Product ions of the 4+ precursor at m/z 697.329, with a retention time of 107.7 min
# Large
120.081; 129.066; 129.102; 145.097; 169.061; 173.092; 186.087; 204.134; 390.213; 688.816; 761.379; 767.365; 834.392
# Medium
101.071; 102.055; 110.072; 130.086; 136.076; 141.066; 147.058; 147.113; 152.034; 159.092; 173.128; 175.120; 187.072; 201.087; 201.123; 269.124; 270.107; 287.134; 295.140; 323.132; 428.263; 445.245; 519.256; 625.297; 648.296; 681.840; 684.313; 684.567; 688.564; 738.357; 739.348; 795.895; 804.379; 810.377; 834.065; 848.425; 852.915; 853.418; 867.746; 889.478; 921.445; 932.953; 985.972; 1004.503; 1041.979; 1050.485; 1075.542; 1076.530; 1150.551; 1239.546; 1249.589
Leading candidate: GQTAESLEEHNLDIC[+71.0371]ADKIEEWGK [0.90]
Mods: propionamide on C15 | Explained intensity: 77% | Bond coverage: 22 of 23 | Protein's organism: Mus musculus | Order not shown by the fragments: G1-Q2
Explained peaks: 101.071 -> Q immonium, 102.055 -> E immonium, 110.072 -> H immonium, 129.102 -> y1-H2O, 130.086 -> y1-NH3, 145.097 -> int. TA-CO, 147.113 -> y1, 159.092 -> W immonium, 169.061 -> b2-NH3, 173.092 -> int. TA, 173.128 -> int. SL-CO, 186.087 -> b2, 187.072 -> int. AD, 201.087 -> int. AE, 201.123 -> int. SL, 204.134 -> y2, 269.124 -> b3-H2O, 270.107 -> b3-NH3, 287.134 -> b3, 390.213 -> y3, 445.245 -> y7 2+, 519.256 -> y4, 625.297 -> y10 2+, 648.296 -> y5, 681.840 -> y11 2+, 738.357 -> y18 3+, 739.348 -> y12 2+, 761.379 -> y6, 767.365 -> y19 3+, 795.895 -> y13 2+, 810.377 -> y20 3+, 834.065 -> y21 3+, 834.392 -> y21 3+ isotope, 852.915 -> y14 2+, 853.418 -> y14 2+ isotope, 867.746 -> y22 3+, 889.478 -> y7, 921.445 -> y15 2+, 985.972 -> y16 2+, 1004.503 -> y8, 1041.979 -> y17-NH3 2+, 1050.485 -> y17 2+, 1075.542 -> y9, 1150.551 -> y19 2+, 1249.589 -> y10

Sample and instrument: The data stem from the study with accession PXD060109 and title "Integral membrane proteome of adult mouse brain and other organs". Derived from Mus musculus. Conditions of this sample: genotype: wild type; material: spleen; extract: integral membrane fraction (carbonate-extracted); time: adult. The digestion used trypsin.